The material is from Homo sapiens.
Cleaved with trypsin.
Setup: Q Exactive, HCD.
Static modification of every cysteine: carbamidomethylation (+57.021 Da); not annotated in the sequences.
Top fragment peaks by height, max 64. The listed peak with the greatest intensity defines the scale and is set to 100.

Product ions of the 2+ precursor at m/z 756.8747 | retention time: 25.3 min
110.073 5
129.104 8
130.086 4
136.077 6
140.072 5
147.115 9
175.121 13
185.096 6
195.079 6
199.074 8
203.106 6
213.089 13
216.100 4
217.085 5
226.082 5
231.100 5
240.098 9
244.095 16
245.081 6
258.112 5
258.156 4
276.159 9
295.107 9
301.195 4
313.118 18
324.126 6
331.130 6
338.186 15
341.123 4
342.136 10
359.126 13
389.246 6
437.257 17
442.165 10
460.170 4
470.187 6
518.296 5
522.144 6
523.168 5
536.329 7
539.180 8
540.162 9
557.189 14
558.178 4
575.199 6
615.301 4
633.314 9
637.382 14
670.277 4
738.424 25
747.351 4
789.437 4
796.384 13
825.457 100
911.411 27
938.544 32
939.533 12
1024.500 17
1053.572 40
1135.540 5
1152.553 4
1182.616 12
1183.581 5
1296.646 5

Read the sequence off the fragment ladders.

The precursor sits at m/z 756.8747 with charge 2+, so the neutral mass is 1511.735 Da.

y ladder from the C-terminus, baseline water + proton = 19.018:
y1 175.121: +156.103 = R
y2 338.186: +163.065 = Y
y3 437.257: +99.071 = V
y4 536.329: +99.072 = V
y6 738.424: +202.095 = a mass that would fit A + M, or T + T
y7 825.457: +87.033 = S
y8 938.544: +113.087 = L/I
y9 1053.572: +115.028 = D
y10 1182.616: +129.044 = E
Gap between the last y ion and the whole peptide (MH+): 330.13 = a gap (residues unknown)

Here is the b series, read from the N-terminus and starting from a proton (1.007):
b2 217.085: +216.078 = a mass that would fit D + T, or E + S
b3 331.130: +114.045 = N
b4 460.170: +129.040 = E
b5 575.199: +115.029 = D

Together the steps give <gap 216.078>NEDLS<gap 202.095>VVYR, with each open stretch written as its mass. I and L are not distinguished.

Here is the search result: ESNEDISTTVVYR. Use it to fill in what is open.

ES weighs 216.075, for the gap of 216.078.
TT weighs 202.095, for the gap of 202.095.
Its calculated mass is 1511.710 Da, and the precursor gives 1511.735.

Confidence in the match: confident
Fragment matches: [(175.12, "y1"), (338.19, "y2"), (437.26, "y3"), (536.33, "y4"), (738.42, "y6"), (825.46, "y7"), (938.54, "y8"), (1053.57, "y9"), (1182.62, "y10"), (217.09, "b2"), (331.13, "b3"), (460.17, "b4"), (575.20, "b5"), (199.07, "b2-H2O"), (313.12, "b3-H2O"), (442.17, "b4-H2O"), (557.19, "b5-H2O"), (558.18, "b5-NH3"), (670.28, "b6-H2O"), (185.10, "internal TT-H2O"), (203.11, "internal TT"), (216.10, "internal NE-CO"), (244.10, "internal NE"), (245.08, "internal ED"), (359.13, "internal NED"), (136.08, "imm Y")]